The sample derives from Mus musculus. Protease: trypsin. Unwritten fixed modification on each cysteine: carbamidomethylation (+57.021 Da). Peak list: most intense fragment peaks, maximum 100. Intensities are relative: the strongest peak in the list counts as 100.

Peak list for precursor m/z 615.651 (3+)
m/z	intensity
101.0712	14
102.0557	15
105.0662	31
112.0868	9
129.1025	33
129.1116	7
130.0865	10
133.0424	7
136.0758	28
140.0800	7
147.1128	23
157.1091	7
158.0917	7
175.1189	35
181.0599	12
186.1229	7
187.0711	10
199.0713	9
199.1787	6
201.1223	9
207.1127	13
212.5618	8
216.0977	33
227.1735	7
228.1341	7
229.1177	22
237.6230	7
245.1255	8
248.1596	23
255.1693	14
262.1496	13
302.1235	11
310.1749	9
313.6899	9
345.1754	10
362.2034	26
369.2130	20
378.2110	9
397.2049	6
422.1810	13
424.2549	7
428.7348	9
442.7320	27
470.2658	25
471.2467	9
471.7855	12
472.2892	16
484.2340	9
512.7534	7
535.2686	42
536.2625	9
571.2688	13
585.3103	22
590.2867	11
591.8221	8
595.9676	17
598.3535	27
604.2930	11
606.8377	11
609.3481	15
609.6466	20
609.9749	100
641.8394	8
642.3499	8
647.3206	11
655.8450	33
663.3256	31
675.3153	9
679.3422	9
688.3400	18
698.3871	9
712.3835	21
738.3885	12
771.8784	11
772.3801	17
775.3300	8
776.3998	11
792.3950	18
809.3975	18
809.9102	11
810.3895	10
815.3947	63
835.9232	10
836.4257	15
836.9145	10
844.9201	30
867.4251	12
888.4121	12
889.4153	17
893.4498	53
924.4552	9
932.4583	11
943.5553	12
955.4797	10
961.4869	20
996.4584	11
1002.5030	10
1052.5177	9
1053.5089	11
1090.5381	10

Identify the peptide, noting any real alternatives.
#1 RAIEREEGQLQLCSR: 99%

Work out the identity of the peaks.
175.1189 [y1+ +R] | 262.1496 [y2+ +S] | 422.1810 [y3+ +C] | 535.2686 [y4+ +L] | 663.3256 [y5+ +Q] | 776.3998 [y6+ +L] | 961.4869 [y8+ +GQ] | 1090.5381 [y9+ +E] | 688.3400 [y11++ +RE] | 809.3975 [y13++ +IE] | 844.9201 [y14++ +A] | 470.2658 [b4+] | 313.6899 [b5++ +R] | 378.2110 [b6++ +E] | 442.7320 [b7++ +E] | 471.2467 [b8++ +G] | 591.8221 [b10++ +QL] | 655.8450 [b11++ +Q] | 712.3835 [b12++ +L] | 792.3950 [b13++ +C] | 835.9232 [b14++ +S] | 157.1091 [y1-H2O+] | 158.0917 [y1-NH3+] | 245.1255 [y2-NH3+] | 679.3422 [y11-H2O++] | 836.4257 [y14-NH3++] | 609.3481 [b5-NH3+] | 738.3885 [b6-NH3+] | 369.2130 [b6-H2O++] | 867.4251 [b7-NH3+] | 924.4552 [b8-NH3+] | 1052.5177 [b9-NH3+] | 647.3206 [b11-NH3++] | 129.1116 [a1+] | 609.6466 [p-H2O+++] | 609.9749 [p-NH3+++] | 187.0711 [EG internal] | 101.0712 [immonium Q] | 102.0557 [immonium E] | 112.0868 [immonium R-NH3] | 133.0424 [immonium C(cam)]

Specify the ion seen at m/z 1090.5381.
m/z 1090.5381 is labelled y9+, which refers to the last 9 residues (EGQLQLCSR), charge 1+.